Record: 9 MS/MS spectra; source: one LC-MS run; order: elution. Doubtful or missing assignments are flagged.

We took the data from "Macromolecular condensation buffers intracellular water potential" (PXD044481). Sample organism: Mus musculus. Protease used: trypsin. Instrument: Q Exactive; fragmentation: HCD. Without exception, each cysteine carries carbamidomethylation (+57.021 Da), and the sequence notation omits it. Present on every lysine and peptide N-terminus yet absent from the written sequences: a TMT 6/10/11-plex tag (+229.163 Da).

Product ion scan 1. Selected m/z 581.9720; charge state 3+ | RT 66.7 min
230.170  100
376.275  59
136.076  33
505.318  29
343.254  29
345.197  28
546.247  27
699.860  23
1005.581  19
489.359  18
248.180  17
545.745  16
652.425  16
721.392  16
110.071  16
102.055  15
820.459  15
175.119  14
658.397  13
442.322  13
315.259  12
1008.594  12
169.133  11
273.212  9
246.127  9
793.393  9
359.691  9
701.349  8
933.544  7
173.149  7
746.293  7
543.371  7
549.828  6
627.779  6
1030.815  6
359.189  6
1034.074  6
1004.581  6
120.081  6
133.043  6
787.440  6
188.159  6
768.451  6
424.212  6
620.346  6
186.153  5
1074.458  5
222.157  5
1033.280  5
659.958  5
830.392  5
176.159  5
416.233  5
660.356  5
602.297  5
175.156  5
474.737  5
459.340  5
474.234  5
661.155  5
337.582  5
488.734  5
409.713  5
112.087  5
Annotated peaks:
376.275 y1 +K
489.359 y2 +L
652.425 y3 +Y
345.197 b1 +D
359.189 b4(2+) +TRD
545.745 b7(2+) +EED
102.055 imm(E)
112.087 imm(R-NH3)
136.076 imm(Y)
230.170 cleaved tag
359.691 b4(2+)+i
546.247 b7(2+)+i
Hits:
1. DTRDEEDYLK via the M+2 peak (99%)
Formula: C69[13C]8H122N16[15N]2O27; Organism: Mus musculus

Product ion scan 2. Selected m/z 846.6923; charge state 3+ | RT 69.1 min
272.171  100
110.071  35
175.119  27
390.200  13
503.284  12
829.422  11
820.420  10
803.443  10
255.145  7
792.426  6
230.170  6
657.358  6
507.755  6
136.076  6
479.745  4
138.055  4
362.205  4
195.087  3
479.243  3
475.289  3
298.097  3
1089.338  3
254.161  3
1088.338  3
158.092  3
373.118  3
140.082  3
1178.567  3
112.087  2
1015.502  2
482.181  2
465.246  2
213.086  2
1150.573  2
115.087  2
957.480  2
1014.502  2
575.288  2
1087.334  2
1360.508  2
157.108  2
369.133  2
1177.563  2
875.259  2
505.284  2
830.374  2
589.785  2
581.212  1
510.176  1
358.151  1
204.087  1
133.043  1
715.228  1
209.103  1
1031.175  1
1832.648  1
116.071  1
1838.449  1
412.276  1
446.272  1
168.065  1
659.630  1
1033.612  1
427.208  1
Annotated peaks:
175.119 y1 +R
272.171 y2 +P
390.200 b1 +C
503.284 b2 +L
657.358 b4 +PG
820.420 b5 +Y
957.480 b6 +H
479.243 b6(2+)
1014.502 b7 +G
507.755 b7(2+)
1177.563 b8 +Y
157.108 y1-H2O
158.092 y1-NH3
254.161 y2-H2O
255.145 y2-NH3
362.205 a1
475.289 a2
792.426 a5
195.087 HG internal
209.103 HA internal
213.086 PD internal
298.097 CH internal
358.151 GYH internal
369.133 CHA internal
373.118 PDC internal
510.176 PDCH internal
581.212 PDCHA internal
110.071 imm(H)
112.087 imm(R-NH3)
133.043 imm(C(cam))
136.076 imm(Y)
230.170 cleaved tag
479.745 b6(2+)+i
1015.502 b7+i
1178.567 b8+i
Hits:
1. CLPGYHGYPDCHACACDPR via the M+3 peak (99%)
Formula: C103[13C]4H156N31[15N]O32S4; Organism: Mus musculus

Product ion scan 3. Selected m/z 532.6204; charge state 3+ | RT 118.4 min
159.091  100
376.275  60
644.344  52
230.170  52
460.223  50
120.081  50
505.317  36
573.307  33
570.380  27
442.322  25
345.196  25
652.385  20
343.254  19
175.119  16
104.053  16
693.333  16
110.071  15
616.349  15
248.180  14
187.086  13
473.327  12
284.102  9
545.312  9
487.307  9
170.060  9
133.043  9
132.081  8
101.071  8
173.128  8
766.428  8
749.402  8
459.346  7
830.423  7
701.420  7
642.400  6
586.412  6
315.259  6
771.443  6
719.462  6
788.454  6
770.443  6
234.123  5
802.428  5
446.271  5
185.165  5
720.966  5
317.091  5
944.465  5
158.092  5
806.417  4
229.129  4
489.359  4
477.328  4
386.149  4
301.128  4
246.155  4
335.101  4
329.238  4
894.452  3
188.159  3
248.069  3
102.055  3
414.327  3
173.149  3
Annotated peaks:
376.275 y1 +K
505.317 y2 +E
652.385 y3 +F
766.428 y4 +N
345.196 b1 +N(deam)
460.223 b2 +D
573.307 b3 +I
644.344 b4 +A
830.423 b5 +W
944.465 b6 +N
487.307 y2-H2O
749.402 y4-NH3
545.312 a3
616.349 a4
802.428 a5
301.128 WN internal
102.055 imm(E)
120.081 imm(F)
159.091 imm(W)
230.170 cleaved tag
Hits:
1. N(deam)DIAWNFEK (99%)
Formula: C68[13C]8H112N14[15N]2O21; Organism: Mus musculus

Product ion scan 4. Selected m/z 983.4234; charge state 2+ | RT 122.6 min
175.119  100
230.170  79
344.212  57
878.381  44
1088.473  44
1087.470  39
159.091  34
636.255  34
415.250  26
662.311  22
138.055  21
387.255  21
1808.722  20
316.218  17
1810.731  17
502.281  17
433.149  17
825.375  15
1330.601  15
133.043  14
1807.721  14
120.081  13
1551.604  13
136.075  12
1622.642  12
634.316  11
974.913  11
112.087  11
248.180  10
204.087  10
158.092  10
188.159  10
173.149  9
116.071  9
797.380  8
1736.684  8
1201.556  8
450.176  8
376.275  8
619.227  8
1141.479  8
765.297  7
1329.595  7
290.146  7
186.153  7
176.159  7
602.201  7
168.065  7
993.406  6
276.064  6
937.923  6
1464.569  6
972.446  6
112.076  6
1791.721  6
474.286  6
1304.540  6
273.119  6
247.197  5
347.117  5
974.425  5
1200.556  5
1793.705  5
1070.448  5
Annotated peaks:
175.119 y1 +R
290.146 y2 +D
450.176 y3 +C
636.255 y4 +W
765.297 y5 +E
878.381 y6 +I
993.406 y7 +D
344.212 b1 +N
415.250 b2 +A
502.281 b3 +S
662.311 b4 +C
825.375 b5 +Y
972.446 b6 +F
1087.470 b7 +D
1200.556 b8 +I
1329.595 b9 +E
158.092 y1-NH3
273.119 y2-NH3
433.149 y3-NH3
619.227 y4-NH3
1070.448 b7-NH3
316.218 a1
387.255 a2
474.286 a3
634.316 a4
797.380 a5
276.064 CD internal
347.117 WC internal
112.087 imm(R-NH3)
120.081 imm(F)
133.043 imm(C(cam))
136.075 imm(Y)
159.091 imm(W)
230.170 cleaved tag
1088.473 b7+i
1201.556 b8+i
1330.601 b9+i
Hits:
1. NASCYFDIEWCDR via the M+1 peak (99%)
Formula: C82[13C]4H122N21[15N]O27S2; Organism: Mus musculus

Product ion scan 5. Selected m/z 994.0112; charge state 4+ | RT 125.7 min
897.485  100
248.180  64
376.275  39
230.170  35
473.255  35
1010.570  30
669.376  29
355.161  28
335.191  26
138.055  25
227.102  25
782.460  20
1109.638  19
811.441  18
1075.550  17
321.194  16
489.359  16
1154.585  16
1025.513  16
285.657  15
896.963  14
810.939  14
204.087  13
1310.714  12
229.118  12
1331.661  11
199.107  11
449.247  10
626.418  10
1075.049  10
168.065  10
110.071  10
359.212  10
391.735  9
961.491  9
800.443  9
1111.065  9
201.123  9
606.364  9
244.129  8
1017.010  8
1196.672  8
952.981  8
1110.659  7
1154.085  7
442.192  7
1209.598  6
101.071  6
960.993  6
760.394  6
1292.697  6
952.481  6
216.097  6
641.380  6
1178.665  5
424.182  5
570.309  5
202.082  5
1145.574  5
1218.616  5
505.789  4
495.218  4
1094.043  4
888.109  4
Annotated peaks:
376.275 y1 +K
606.364 y3 +TE
800.443 y5 +GH
359.212 b1 +E
897.485 b7-NH3
101.071 imm(Q)
110.071 imm(H)
230.170 cleaved tag
Hits:
1. EATVVGQAEEATVDRAEEATVGQAEEATVGHTEK via the M+2 peak (45%)
2. another sequence or form (55%)

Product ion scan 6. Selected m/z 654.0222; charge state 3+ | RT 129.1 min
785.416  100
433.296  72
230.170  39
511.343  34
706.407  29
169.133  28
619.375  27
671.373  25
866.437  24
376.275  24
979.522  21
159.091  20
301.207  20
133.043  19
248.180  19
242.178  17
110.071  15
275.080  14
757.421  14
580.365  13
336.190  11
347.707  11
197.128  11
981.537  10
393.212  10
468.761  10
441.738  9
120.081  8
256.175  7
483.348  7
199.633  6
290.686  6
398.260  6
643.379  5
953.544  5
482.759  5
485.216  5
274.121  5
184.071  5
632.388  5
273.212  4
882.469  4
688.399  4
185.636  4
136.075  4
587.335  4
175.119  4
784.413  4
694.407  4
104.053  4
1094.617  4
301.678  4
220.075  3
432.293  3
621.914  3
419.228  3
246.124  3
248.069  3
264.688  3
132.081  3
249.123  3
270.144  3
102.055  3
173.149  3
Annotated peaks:
376.275 y1 +K
433.296 y2 +G
619.375 y3 +W
706.407 y4 +S
866.437 y5 +C
979.522 y6 +L
301.207 b1 +A
398.260 b2 +P
511.343 b3 +I
671.373 b4 +C
785.416 b5 +N
882.469 b6 +P
981.537 b7 +V
1094.617 b8 +L
301.678 y3-NH3(2+)
688.399 y4-H2O
273.212 a1
483.348 a3
643.379 a4
757.421 a5
953.544 a7
169.133 PV-CO internal
197.128 PV internal
220.075 CS-CO internal
248.069 CS internal
274.121 IC internal
275.080 CN internal
485.216 PICN internal
133.043 imm(C(cam))
159.091 imm(W)
230.170 cleaved tag
Hits:
1. APICNPVLCSWGK (99%)
Formula: C82[13C]8H144N20[15N]2O22S2; Organism: Mus musculus

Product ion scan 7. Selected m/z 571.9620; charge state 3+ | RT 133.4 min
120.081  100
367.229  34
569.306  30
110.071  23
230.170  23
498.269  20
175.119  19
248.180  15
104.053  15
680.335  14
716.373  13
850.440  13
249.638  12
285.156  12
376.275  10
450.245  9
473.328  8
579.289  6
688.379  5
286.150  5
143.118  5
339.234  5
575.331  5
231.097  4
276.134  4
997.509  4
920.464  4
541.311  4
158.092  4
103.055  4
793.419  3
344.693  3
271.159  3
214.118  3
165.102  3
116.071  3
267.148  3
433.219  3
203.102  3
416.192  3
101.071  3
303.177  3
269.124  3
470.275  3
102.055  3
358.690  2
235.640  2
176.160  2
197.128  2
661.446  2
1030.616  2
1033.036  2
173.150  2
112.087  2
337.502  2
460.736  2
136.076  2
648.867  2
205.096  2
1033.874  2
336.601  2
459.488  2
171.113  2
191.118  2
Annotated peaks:
175.119 y1 +R
303.177 y2 +Q
450.245 y3 +F
579.289 y4 +E
680.335 y5 +T
793.419 y6 +L
850.440 y7 +G
997.509 y8 +F
367.229 b1 +H
498.269 b2 +M
249.638 b2(2+)
569.306 b3 +A
285.156 b3(2+)
716.373 b4 +F
358.690 b4(2+)
920.464 b6 +FG
460.736 b6(2+)
158.092 y1-NH3
286.150 y2-NH3
433.219 y3-NH3
339.234 a1
470.275 a2
541.311 a3
688.379 a4
143.118 GL-CO internal
171.113 GL internal
203.102 TE-CO internal
205.096 FG internal
231.097 TE internal
276.134 FQ internal
101.071 imm(Q)
102.055 imm(E)
104.053 imm(M)
110.071 imm(H)
112.087 imm(R-NH3)
120.081 imm(F)
230.170 cleaved tag
Hits:
1. HMAFFGLTEFQR via the M+1 peak (99%)
Formula: C77[13C]4H118N19[15N]O19S; Organism: Mus musculus

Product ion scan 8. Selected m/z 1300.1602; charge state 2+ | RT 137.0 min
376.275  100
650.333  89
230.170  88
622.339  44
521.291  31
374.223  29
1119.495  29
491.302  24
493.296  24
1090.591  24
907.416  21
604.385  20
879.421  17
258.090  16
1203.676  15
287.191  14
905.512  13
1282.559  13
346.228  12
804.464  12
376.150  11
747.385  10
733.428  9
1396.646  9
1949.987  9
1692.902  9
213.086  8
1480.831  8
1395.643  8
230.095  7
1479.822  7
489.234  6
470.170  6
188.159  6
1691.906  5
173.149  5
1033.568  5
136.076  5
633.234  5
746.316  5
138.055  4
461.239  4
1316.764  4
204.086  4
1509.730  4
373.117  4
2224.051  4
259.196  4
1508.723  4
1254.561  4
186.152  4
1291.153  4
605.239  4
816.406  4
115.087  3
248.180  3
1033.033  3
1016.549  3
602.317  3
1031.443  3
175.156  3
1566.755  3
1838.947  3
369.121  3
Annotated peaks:
376.275 y1 +K
491.302 y2 +D
604.385 y3 +I
733.428 y4 +E
804.464 y5 +A
905.512 y6 +T
1033.568 y7 +Q
1090.591 y8 +G
1203.676 y9 +L
1316.764 y10 +I
1479.822 y11 +Y
1691.906 y13 +PD
287.191 b1 +G
374.223 b2 +S
521.291 b3 +F
650.333 b4 +E
747.385 b5 +P
907.416 b6 +C
1119.495 b8 +PD
1282.559 b9 +Y
1395.643 b10 +I
1508.723 b11 +L
1016.549 y7-NH3
259.196 a1
346.228 a2
493.296 a3
622.339 a4
879.421 a6
1254.561 a9
1291.153 prec-NH3(2+)
213.086 PD internal
230.095 PC-CO internal
258.090 PC internal
373.117 CPD internal
376.150 PDY internal
470.170 PCPD internal
489.234 PDYI internal
602.317 PDYIL internal
633.234 PCPDY internal
746.316 PCPDYI internal
136.076 imm(Y)
230.170 cleaved tag
1396.646 b10+i
1480.831 y11+i
1509.730 b11+i
1692.902 y13+i
Hits:
1. GSFEPCPDYILGQTAEIDK via the M+1 peak (99%)
Formula: C110[13C]8H182N24[15N]2O37S; Organism: Mus musculus

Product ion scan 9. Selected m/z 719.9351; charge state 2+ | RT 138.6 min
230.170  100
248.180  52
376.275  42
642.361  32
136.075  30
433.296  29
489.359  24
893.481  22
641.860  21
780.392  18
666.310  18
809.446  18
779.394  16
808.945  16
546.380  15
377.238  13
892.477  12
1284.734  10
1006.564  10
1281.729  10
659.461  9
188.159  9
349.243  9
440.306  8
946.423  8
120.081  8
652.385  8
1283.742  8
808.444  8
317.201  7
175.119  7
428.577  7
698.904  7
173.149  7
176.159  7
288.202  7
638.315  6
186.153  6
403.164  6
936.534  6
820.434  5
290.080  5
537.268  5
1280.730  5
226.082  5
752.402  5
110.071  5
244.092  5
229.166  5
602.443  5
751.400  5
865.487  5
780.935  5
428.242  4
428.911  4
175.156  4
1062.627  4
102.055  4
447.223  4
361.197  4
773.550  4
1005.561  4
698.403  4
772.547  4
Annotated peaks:
376.275 y1 +K
433.296 y2 +G
546.380 y3 +I
659.461 y4 +L
772.547 y5 +L
377.238 b1 +F
537.268 b2 +C
666.310 b3 +E
779.394 b4 +L
892.477 b5 +L
1005.561 b6 +I
349.243 a1
638.315 a3
751.400 a4
403.164 CEL internal
102.055 imm(E)
120.081 imm(F)
230.170 cleaved tag
752.402 a4+i
773.550 y5+i
780.392 b4+i
893.481 b5+i
1006.564 b6+i
Hits:
1. FCELLIGK via the M+1 peak (99%)
Formula: C61[13C]8H114N12[15N]2O16S; Organism: Mus musculus